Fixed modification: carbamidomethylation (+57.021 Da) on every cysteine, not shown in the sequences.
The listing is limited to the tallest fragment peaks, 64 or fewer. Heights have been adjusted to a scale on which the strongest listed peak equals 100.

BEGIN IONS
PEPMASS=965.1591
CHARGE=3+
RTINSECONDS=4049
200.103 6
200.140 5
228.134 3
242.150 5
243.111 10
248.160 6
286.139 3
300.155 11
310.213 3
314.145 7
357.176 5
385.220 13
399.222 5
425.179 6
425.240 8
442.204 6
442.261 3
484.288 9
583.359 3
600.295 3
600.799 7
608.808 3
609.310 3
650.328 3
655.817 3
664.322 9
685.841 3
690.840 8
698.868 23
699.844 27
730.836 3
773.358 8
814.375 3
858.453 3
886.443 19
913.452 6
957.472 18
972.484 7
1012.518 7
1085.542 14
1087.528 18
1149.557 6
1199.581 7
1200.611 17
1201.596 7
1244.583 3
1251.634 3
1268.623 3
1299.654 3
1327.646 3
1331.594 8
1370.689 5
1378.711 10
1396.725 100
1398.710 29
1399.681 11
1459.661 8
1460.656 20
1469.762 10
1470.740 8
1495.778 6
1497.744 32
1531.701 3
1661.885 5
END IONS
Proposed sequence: VDRESWLAQGGQAVPVLDCTQVVHTK - 99%
PTMs: only the fixed ones | Chemical formula: C125H201N37O40S | Monoisotopic mass: 2892.4552 Da | Cleavages seen: 16 of 25 | Observed mass: 2892.455 Da
Fragment annotation: 200.103 is internal AQ; 200.140 is internal QV-CO; 228.134 is internal QV; 243.111 is internal QGG; 248.160 is y2; 310.213 is internal PVL; 314.145 is internal AQGG; 385.220 is y3; 425.240 is internal PVLD; 484.288 is y4; 583.359 is y5; 600.295 is b11 2+; 600.799 is y10 2+; 655.817 is b12-NH3 2+; 664.322 is b12 2+; 690.840 is b13-H2O 2+; 698.868 is y12 2+; 699.844 is b13 2+; 773.358 is b6; 858.453 is a7; 886.443 is b7; 957.472 is b8; 972.484 is y8; 1085.542 is b9; 1087.528 is y9; 1199.581 is b11; 1200.611 is y10; 1299.654 is y11; 1327.646 is b12; 1378.711 is y12-H2O; 1396.725 is y12; 1495.778 is y13; 1497.744 is b14

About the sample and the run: The biological material was derived from Myxococcus xanthus DK 1622. Sample details: strain: DK1622 derivative. The enzyme used for digestion was trypsin. Acquisition instrument: Q Exactive.